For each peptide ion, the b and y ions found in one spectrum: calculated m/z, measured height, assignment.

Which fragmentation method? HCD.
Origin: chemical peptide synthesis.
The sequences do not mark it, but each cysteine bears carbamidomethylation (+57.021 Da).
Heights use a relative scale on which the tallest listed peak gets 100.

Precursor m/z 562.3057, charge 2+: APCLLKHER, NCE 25
	175.1190 [100] = y1
	329.1278 [22] = b3
	441.2205 [40] = y3
	442.2119 [32] = b4
	478.2607 [52] = y7²⁺
	526.7871 [94] = y8²⁺
	555.2960 [20] = b5
	569.3154 [55] = y4
	682.3995 [35] = y5
	795.4835 [33] = y6
	949.4924 [40] = b8
	955.5142 [63] = y7

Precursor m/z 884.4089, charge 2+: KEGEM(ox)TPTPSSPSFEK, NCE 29
	147.1128 [16] = y1
	258.1448 [21] = b2
	276.1554 [17] = y2
	315.1663 [4] = b3
	423.2238 [14] = y3
	439.7163 [2] = y8²⁺
	444.2089 [10] = b4
	510.2558 [6] = y4
	589.2904 [6] = y11²⁺
	591.2443 [7] = b5
	607.3086 [64] = y5
	673.3007 [3] = b13²⁺
	692.2920 [26] = b6
	694.3406 [19] = y6
	746.8348 [5] = b14²⁺
	755.8401 [3] = y14²⁺
	781.3727 [5] = y7
	789.3447 [4] = b7
	811.3561 [8] = b15²⁺
	820.3615 [6] = y15²⁺
	878.4254 [79] = y8
	890.3924 [32] = b8
	979.4731 [7] = y9
	1074.4772 [7] = b10
	1076.5259 [100] = y10
	1161.5093 [27] = b11
	1177.5735 [26] = y11
	1324.6089 [9] = y12
	1345.5940 [7] = b13
	1453.6515 [3] = y13
	1492.6625 [10] = b14
	1510.6730 [14] = y14
	1621.7051 [12] = b15
	1639.7156 [10] = y15

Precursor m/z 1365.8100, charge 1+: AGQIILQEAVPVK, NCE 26
	147.1128 [1] = y1
	257.1244 [3] = b3
	343.2340 [9] = y3
	370.2085 [13] = b4
	442.3024 [7] = y4
	483.2926 [23] = b5
	513.3395 [9] = y5
	596.3766 [26] = b6
	642.3821 [10] = y6
	724.4352 [18] = b7
	770.4407 [8] = y7
	853.4778 [32] = b8
	883.5247 [10] = y8
	924.5149 [100] = b9
	996.6088 [4] = y9
	1023.5833 [93] = b10
	1120.6361 [2] = b11
	1219.7045 [5] = b12

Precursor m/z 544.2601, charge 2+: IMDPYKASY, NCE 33
	182.0812 [19] = y1
	245.1318 [31] = b2
	269.1132 [7] = y2
	360.1588 [22] = b3
	364.6843 [26] = y6²⁺
	422.1978 [2] = y7²⁺
	468.2453 [49] = y4
	631.3086 [19] = y5
	728.3614 [100] = y6
	819.4069 [3] = b7
	843.3883 [42] = y7
	906.4390 [3] = b8
	974.4288 [17] = y8

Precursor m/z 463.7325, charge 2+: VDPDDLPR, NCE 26
	175.1190 [1] = y1
	215.1026 [11] = b2
	272.1717 [3] = y2
	356.6848 [100] = y6²⁺
	385.2558 [5] = y3
	414.1983 [6] = y7²⁺
	500.2827 [9] = y4
	615.3097 [12] = y5
	712.3624 [33] = y6
	827.3893 [4] = y7

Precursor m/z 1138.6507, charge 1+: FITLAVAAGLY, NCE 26
	182.0812 [1] = y1
	261.1598 [2] = b2
	295.1652 [1] = y2
	352.1867 [1] = y3
	362.2074 [7] = b3
	423.2238 [3] = y4
	475.2915 [8] = b4
	494.2609 [5] = y5
	546.3286 [47] = b5
	593.3293 [12] = y6
	645.3970 [50] = b6
	664.3665 [4] = y7
	716.4341 [53] = b7
	777.4505 [2] = y8
	787.4713 [49] = b8
	844.4927 [100] = b9
	878.4982 [1] = y9
	957.5768 [31] = b10

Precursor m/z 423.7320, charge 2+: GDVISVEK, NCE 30
	147.1128 [14] = y1
	173.0557 [19] = b2
	272.1241 [25] = b3
	276.1554 [30] = y2
	288.1736 [1] = y5²⁺
	337.7078 [3] = y6²⁺
	375.2238 [15] = y3
	385.2082 [1] = b4
	462.2558 [100] = y4
	472.2402 [1] = b5
	575.3399 [93] = y5
	674.4083 [29] = y6
	789.4352 [1] = y7

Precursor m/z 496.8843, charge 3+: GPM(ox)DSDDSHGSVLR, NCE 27
	155.0815 [20] = b2
	175.1190 [5] = y1
	288.2030 [3] = y2
	302.1169 [5] = b3
	334.6956 [17] = y6²⁺
	378.2116 [51] = y7²⁺
	387.2714 [2] = y3
	417.1439 [7] = b4
	435.7250 [12] = y8²⁺
	474.3035 [7] = y4
	479.6640 [7] = b9²⁺
	493.2385 [16] = y9²⁺
	504.1759 [2] = b5
	508.1747 [3] = b10²⁺
	531.3250 [43] = y5
	536.7545 [44] = y10²⁺
	551.6907 [1] = b11²⁺
	594.2680 [100] = y11²⁺
	619.2028 [2] = b6
	657.7670 [1] = b13²⁺
	667.7857 [90] = y12²⁺
	668.3839 [3] = y6
	734.2297 [7] = b7
	755.4158 [2] = y7
	821.2618 [2] = b8
	870.4428 [2] = y8
	985.4697 [1] = y9
	1072.5018 [1] = y10
	1187.5287 [1] = y11

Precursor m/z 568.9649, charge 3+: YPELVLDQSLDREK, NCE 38
	147.1128 [19] = y1
	216.6319 [7] = y3²⁺
	261.1234 [25] = b2
	276.1554 [3] = y2
	330.6874 [8] = y5²⁺
	374.2034 [10] = y6²⁺
	390.1660 [25] = b3
	432.2565 [51] = y3
	438.2327 [11] = y7²⁺
	495.7462 [17] = y8²⁺
	503.2500 [20] = b4
	547.2834 [57] = y4
	601.8224 [24] = y10²⁺
	602.3184 [35] = b5
	658.3644 [29] = y11²⁺
	660.3675 [61] = y5
	715.4025 [6] = b6
	722.8857 [17] = y12²⁺
	747.3995 [100] = y6
	771.4121 [12] = y13²⁺
	830.4294 [7] = b7
	875.4581 [53] = y7
	958.4880 [4] = b8
	990.4850 [67] = y8
	1103.5691 [63] = y9
	1202.6376 [21] = y10
	1315.7216 [7] = y11
	1444.7642 [3] = y12

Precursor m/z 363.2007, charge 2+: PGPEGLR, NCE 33
	155.0815 [20] = b2
	175.1190 [18] = y1
	252.1343 [1] = b3
	286.1635 [29] = y5²⁺
	288.2030 [1] = y2
	314.6743 [2] = y6²⁺
	345.2245 [28] = y3
	381.1768 [1] = b4
	474.2671 [21] = y4
	571.3198 [39] = y5
	628.3413 [100] = y6